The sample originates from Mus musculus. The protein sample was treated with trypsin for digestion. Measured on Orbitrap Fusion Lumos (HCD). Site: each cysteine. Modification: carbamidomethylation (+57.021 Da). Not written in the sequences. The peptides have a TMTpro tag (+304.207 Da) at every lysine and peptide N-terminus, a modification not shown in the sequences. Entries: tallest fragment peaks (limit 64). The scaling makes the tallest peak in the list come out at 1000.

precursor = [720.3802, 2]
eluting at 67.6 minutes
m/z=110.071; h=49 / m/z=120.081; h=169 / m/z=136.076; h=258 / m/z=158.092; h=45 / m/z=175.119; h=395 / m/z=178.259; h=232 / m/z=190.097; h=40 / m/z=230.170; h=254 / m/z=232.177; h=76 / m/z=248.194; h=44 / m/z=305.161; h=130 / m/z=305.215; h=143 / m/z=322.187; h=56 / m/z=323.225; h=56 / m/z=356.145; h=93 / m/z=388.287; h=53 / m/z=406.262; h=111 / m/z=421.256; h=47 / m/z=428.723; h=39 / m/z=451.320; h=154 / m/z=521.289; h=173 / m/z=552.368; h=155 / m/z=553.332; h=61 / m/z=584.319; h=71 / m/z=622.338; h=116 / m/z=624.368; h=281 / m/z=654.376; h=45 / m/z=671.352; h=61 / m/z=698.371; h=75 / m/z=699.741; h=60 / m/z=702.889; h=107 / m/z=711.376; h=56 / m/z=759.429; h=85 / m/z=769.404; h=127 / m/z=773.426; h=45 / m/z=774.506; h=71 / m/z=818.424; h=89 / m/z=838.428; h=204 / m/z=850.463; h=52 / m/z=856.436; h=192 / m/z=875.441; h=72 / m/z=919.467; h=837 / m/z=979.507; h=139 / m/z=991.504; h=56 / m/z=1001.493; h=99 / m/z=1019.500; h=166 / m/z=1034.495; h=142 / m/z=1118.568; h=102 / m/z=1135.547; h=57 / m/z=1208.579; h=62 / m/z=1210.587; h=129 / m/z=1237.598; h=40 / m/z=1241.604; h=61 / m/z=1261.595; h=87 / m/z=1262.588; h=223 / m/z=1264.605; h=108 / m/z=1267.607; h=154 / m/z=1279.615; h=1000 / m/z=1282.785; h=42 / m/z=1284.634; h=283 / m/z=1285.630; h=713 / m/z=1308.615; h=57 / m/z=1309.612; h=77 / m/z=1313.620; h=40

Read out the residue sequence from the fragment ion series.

Taking the precursor at m/z 720.3802 with its charge of 2+, we get a neutral mass of 1438.746 Da.

y series, C-terminal end first, starting from the mass of water plus a proton (19.018):
y1 175.119: +156.101 = R
y2 322.187: +147.068 = F
y3 421.256: +99.069 = V
y4 584.319: +163.063 = Y
y5 671.352: +87.033 = S
y6 818.424: +147.072 = F
y7 919.467: +101.043 = T
y8 1034.495: +115.028 = D
From: last y ion; to: whole peptide (MH+); difference: 405.26 = T with the terminal +304.21

The b ions, taken from the N-terminus, build up from a proton (1.007):
b1 406.262: +405.255 = T with the terminal +304.21
b2 521.289: +115.027 = D
b3 622.338: +101.049 = T
b4 769.404: +147.066 = F
b5 856.436: +87.032 = S
b6 1019.500: +163.064 = Y
b7 1118.568: +99.068 = V
What is left from the last b ion to MH+ less water: 303.17 = a gap that may be F + R (this step gives no order)

For the matched peptide, TDTFSYVFR, the calculated mass is 1438.742 Da.

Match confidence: 99%
Assigned peaks: y(1) (175.12); y(2) (322.19); y(3) (421.26); y(4) (584.32); y(5) (671.35); y(6) (818.42); y(7) (919.47); y(8) (1034.50); b(1) (406.26); b(2) (521.29); b(3) (622.34); b(4) (769.40); b(5) (856.44); b(6) (1019.50); b(7) (1118.57); y(1)-NH3 (158.09); y(2)-NH3 (305.16); b(5)-H2O (838.43); b(6)-H2O (1001.49); a(6) (991.50); prec-H2O 2+ (711.38); Imm-F (120.08); Imm-Y (136.08); tag ion (305.22)